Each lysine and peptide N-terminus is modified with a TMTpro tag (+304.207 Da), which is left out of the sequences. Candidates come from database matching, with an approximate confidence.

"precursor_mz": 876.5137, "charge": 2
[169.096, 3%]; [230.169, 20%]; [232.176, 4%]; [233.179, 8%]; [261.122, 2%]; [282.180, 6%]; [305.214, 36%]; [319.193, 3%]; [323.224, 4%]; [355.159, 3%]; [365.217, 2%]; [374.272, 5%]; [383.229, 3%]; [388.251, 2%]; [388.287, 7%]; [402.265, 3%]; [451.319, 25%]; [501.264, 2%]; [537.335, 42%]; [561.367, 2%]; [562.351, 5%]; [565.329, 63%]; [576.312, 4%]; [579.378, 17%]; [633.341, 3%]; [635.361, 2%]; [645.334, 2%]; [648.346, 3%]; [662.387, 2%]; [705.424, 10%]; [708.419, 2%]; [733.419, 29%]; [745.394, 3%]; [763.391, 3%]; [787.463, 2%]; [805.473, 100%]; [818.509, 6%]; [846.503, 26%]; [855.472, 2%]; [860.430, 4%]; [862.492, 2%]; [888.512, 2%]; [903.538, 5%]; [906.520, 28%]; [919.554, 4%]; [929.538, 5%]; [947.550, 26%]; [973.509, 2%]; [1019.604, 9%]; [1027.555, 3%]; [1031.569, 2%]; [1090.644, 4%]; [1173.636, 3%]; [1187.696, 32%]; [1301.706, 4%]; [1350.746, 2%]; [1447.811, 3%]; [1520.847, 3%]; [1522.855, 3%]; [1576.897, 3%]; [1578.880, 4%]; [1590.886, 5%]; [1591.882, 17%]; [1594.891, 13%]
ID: PYPALTPEQK (99%)
PTMs: only the fixed ones
Mass error: +0.8 ppm
Backbone bonds with an ion: 9 of 9
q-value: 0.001
Residues the ladder does not order: none
Matched peaks: int PA (169.10), int YP (261.12), int PAL (282.18), whole tag (305.21), int PEQ (355.16), a1 (374.27), int PALT (383.23), b1 (402.27), y1 (451.32), a2 (537.34), y2-H2O (561.37), y2-NH3 (562.35), b2 (565.33), y2 (579.38), b3 (662.39), a4 (705.42), y3 (708.42), b4 (733.42), y4-H2O (787.46), y4 (805.47), a5 (818.51), b5 (846.50), y5-H2O (888.51), y5 (906.52), a6 (919.55), b6-H2O (929.54), b6 (947.55), y6 (1019.60), y7 (1090.64), b8 (1173.64), y8 (1187.70), b9 (1301.71), y9 (1350.75)

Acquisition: Sample from Mus musculus. Conditions of this sample: strain: C57BL/6J; genotype: wild type; mixed in run: ages 6, 15, 24 and 30 months. For digestion, trypsin was used. Instrument for these spectra: Orbitrap Fusion Lumos.